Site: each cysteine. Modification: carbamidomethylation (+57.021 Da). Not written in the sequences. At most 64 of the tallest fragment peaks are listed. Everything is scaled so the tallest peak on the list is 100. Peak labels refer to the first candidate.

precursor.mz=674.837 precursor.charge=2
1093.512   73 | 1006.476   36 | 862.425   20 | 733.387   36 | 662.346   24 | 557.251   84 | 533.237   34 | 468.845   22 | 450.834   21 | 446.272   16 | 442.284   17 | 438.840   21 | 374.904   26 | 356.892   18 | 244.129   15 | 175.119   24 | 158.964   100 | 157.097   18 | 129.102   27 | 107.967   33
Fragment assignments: y1 (175.12); y4 (446.27); y6 (662.35); y7 (733.39); y8 (862.43); y10 (1006.48); y11 (1093.51); b2 (157.10); a2 (129.10); int. GVS (244.13)
ID: VGVSGSEASEALSR, 99%
PTMs: none | Formula: C54H93N17O23 | Calculated mass: 1347.6630 Da | Share of listed intensity explained: 43% | Bond coverage: 8 of 13 | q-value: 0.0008 | Protein match: Fatty acid synthase (Fasn, P12785) | Position in protein: 109-122 | Taxon: Rattus norvegicus | Neutral mass: 1347.659 Da | Termini: one end was not made by the enzyme | Order taken from the database: V1-G2, G5-S6, S9-E10, A11-S13

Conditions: The origin of the sample is Rattus norvegicus. Sample details: method: nanoLC-MS/MS, data-dependent acquisition, label-free. Digestion protease: trypsin.